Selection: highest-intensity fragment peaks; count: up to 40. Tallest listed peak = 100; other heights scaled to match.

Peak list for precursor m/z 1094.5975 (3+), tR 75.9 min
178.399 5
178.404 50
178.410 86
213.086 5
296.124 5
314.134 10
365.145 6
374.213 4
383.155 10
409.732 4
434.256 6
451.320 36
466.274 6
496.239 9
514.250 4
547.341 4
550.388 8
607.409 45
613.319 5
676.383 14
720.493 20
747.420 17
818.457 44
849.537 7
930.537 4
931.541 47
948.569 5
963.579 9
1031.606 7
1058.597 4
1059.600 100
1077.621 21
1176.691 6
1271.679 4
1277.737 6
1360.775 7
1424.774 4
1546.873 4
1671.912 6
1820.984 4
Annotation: y_1 at 451.320; y_2 at 550.388; y_3 at 607.409; y_4 at 720.493; y_5 at 849.537; y_6 at 963.579; y_7 at 1077.621; y_8 at 1176.691; y_9 at 1277.737; y_10 at 1424.774; b_1 at 434.256; b_2 at 547.341; b_3 at 676.383; b_4 at 747.420; b_5 at 818.457; b_6 at 931.541; b_7 at 1059.600; b_9 at 1271.679; b_13 at 1671.912; y_10-CH4SO at 1360.775; y_12-CH4SO at 1546.873; a_7 at 1031.606; int(PD) at 213.086; int(PDT-H2O) at 296.124; int(PDT) at 314.134; int(PDTSL) at 514.250; int(PDTSLV) at 613.319
Sequence: [TMTpro]-ELEAAIQPDTSLVSVM[Oxidation]TVNNEIGVK[TMTpro] [99%]
Chemical formula: C130[13C]14H243N31[15N]4O48S; Calculated mass: 3280.7722 Da; Explained intensity: 70%; Protein match: Cysteine desulfurase (NFS1, Q9Y697); Residues: 188-212; Organism: Homo sapiens; Residues the ladder does not order: P8-D9, T10-V13, S14-V15

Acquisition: The material is from Homo sapiens. Digestion protease: trypsin. Fragmentation: HCD; instrument: Orbitrap Fusion Lumos.